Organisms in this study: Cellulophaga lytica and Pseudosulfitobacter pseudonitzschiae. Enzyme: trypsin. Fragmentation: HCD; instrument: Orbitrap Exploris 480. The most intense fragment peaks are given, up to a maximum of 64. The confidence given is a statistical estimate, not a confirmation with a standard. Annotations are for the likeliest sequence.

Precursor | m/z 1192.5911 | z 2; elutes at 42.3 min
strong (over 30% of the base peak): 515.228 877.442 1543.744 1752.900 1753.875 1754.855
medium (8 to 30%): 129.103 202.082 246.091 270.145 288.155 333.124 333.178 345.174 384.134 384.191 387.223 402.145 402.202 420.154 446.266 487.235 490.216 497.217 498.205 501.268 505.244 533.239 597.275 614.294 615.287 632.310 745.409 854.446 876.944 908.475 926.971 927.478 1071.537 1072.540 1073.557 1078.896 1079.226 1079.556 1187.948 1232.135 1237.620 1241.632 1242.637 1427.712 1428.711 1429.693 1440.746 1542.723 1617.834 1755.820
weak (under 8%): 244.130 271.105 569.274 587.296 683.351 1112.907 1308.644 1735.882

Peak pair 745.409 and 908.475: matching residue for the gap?
The match is tyrosine (Y): gap 163.066, residue mass 163.063.

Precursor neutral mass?
2383.168 Da; that is (m/z − 1.00728) times 2.

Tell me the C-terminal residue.
Residue: lysine (K).

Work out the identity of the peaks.
129.103 y(1)-H2O, 246.091 b(2), 270.145 int(SSI-H2O), 288.155 int(SSI), 333.124 b(3), 333.178 y(3), 387.223 int(SSIV), 402.145 b(4)-H2O, 402.202 int(NSSI), 420.154 b(4), 446.266 y(4), 505.244 a(5), 515.228 b(5)-H2O, 533.239 b(5), 614.294 b(6)-H2O, 615.287 b(6)-NH3, 632.310 b(6), 745.409 y(7), 876.944 y(16)++, 908.475 y(8), 1071.537 y(9), 1072.540 y(9) isotope, 1241.632 y(11), 1242.637 y(11) isotope, 1427.712 y(13), 1428.711 y(13) isotope, 1542.723 y(14), 1752.900 y(16)

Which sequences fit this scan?
MNSSIVPIN(+0.98)GEGLYYGLEIGEK (prob. 95%)

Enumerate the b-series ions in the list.
b2, b3, b4, b5 and b6.

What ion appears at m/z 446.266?
m/z 446.266 is identified as y(4), representing the last 4 residues (IGEK), charge 1+.